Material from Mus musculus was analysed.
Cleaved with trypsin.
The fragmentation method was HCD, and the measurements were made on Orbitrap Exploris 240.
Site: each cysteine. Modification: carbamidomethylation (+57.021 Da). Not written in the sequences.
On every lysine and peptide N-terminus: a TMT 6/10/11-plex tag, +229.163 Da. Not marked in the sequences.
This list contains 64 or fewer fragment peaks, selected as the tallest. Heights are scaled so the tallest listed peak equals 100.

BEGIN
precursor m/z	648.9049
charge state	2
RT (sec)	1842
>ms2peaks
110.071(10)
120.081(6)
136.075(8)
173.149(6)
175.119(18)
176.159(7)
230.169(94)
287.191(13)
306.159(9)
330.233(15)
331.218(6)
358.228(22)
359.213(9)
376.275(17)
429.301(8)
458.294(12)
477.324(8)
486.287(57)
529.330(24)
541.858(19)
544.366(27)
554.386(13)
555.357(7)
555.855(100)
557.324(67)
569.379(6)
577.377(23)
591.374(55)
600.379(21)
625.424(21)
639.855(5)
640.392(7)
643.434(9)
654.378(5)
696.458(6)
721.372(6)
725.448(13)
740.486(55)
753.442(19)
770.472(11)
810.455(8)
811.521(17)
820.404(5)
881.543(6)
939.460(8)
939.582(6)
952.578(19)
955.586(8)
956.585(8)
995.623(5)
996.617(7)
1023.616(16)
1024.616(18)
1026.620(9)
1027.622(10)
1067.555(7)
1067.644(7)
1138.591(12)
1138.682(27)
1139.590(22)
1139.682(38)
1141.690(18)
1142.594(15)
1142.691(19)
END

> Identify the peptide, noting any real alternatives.
GAQAPVKAP
Posterior probability: 0.99

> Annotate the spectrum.
y3	544.37
y4	643.43
y5	740.49
y6	811.52
y7	939.58
b1	287.19
b2	358.23
b3	486.29
b4	557.32
b5	654.38
b6	753.44
b7++	555.86
b8++	591.37
y4-H2O	625.42
a2	330.23
a3	458.29
a4	529.33
a6	725.45
prec-NH3++	640.39
KA internal	429.30
PVK internal	554.39
cleaved tag	230.17

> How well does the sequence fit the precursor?
With a calculated m/z of 648.9056, the error comes to -1.1 ppm.

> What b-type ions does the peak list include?
b1, b2, b3, b4, b5, b6, b7 and b8.

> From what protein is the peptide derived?
Large ribosomal subunit protein eL29 (Rpl29, P47915), residues 152 to 160 (shared; other genes: 1).